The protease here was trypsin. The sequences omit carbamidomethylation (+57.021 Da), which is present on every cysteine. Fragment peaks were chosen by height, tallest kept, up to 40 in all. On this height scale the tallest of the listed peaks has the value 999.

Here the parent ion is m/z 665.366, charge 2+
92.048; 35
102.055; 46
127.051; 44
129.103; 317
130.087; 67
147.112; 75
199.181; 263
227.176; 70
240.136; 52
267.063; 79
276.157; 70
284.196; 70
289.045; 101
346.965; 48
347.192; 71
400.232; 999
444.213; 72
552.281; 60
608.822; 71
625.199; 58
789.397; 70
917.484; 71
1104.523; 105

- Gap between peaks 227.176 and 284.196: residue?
  Between the peaks lies a gap of 57.020, matching glycine (G), for which the residue mass is 57.021.

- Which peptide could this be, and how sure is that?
  LLGEKEAELAEK
P(correct): 99%

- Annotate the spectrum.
  129.103 is y1-H2O; 199.181 is a2; 147.112 is y1; 347.192 is y3; 917.484 is y8; 608.822 is y11++; 227.176 is b2; 276.157 is y2; 284.196 is b3; 789.397 is y7; 130.087 is y1-NH3; 552.281 is y10++; 102.055 is imm E

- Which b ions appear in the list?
  b2 and b3.

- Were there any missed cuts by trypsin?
  1 (after K5).

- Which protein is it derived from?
  E3 ubiquitin-protein ligase TRIM21 (Trim21, D4ACF2), residues 223 to 234.